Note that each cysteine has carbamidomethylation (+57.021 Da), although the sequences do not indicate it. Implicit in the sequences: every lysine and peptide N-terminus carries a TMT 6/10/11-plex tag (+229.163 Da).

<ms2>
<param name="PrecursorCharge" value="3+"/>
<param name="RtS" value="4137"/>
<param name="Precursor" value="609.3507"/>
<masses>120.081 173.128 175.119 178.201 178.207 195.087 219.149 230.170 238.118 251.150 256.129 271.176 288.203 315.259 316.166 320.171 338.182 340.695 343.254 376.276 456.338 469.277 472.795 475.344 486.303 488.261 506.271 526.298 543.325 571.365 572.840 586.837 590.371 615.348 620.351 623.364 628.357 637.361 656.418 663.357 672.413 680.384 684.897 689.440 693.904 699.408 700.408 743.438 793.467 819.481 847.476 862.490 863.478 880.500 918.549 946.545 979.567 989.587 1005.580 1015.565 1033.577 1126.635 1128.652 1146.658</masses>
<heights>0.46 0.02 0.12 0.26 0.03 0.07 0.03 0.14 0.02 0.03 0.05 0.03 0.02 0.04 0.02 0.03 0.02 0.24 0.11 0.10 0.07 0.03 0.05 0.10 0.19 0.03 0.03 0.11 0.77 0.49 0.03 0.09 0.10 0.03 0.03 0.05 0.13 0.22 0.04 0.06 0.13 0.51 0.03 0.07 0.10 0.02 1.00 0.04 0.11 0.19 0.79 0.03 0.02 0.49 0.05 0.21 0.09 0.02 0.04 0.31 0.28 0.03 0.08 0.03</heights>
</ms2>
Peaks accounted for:
175.12,y1 +R
288.20,y2 +L
486.30,y4 +PT
543.33,y5 +G
680.38,y6 +H
340.70,y6^2+
793.47,y7 +L
880.50,y8 +S
979.57,y9 +V
1126.64,y10 +F
343.25,b1 +L
456.34,b2 +L
571.37,b3 +D
700.41,b4 +E
847.48,b5 +F
946.55,b6 +V
1033.58,b7 +S
1146.66,b8 +L
271.18,y2-NH3
469.28,y4-NH3
526.30,y5-NH3
663.36,y6-NH3
862.49,y8-H2O
863.48,y8-NH3
1015.57,b7-H2O
1128.65,b8-H2O
315.26,a1
672.41,a4
819.48,a5
918.55,a6
1005.58,a7
195.09,int. HG
238.12,int. GPT-H2O
251.15,int. LH
256.13,int. GPT
320.17,int. SLH-H2O
338.18,int. SLH
120.08,imm F
230.17,tag ion
Best match: LLDEFVSLHGPTLR 0.99
Mods: only the fixed ones
Monoisotopic mass: 1825.0301 Da
Error: +0.1 ppm
Cleavages seen: 12 of 13
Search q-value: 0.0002
From protein: Tubulin--tyrosine ligase-like protein 12 (Ttll12, Q3UDE2)
Order taken from the database: P11-T12

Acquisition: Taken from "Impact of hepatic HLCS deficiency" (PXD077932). Sample from Mus musculus. Recorded for this sample: run type: fraction series; material: liver; genotype: Hlcs floxed; time: 24 h fasted; tmt mix: eGFP-injected control and iCre-injected Hlcs liver knockout; fraction: 10. The protein sample was treated with trypsin for digestion. The mass spectrometer used was Orbitrap Fusion Lumos, with HCD as the fragmentation method.